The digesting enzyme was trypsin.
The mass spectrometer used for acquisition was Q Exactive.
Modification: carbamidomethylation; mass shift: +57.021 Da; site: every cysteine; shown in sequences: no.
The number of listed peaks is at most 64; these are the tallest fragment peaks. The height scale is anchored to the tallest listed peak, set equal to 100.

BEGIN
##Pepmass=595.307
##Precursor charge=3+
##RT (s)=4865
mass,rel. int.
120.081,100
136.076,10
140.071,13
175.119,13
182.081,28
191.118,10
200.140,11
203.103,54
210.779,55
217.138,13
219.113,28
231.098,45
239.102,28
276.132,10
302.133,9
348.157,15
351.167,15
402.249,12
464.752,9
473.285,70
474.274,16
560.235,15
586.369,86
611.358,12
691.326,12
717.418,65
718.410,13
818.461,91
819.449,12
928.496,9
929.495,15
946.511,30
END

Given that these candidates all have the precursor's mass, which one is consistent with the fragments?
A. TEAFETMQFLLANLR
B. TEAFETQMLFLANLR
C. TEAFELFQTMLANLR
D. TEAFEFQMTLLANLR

C, namely TEAFELFQTMLANLR. b and y ions matched to peaks: 6 for A, 6 for B, 10 for C and 6 for D.

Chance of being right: 99%
Peak assignments:
immonium F	120.081
y(1)	175.119
internal AF-CO	191.118
a(2)	203.103
internal AF	219.113
b(2)	231.098
b(3)	302.133
internal EAF	348.157
y(3)	402.249
y(8)-H2O 2+	464.752
y(4)	473.285
b(5)-H2O	560.235
y(5)	586.369
b(6)	691.326
y(6)	717.418
y(7)	818.461
y(8)-H2O	928.496
y(8)-NH3	929.495
y(8)	946.511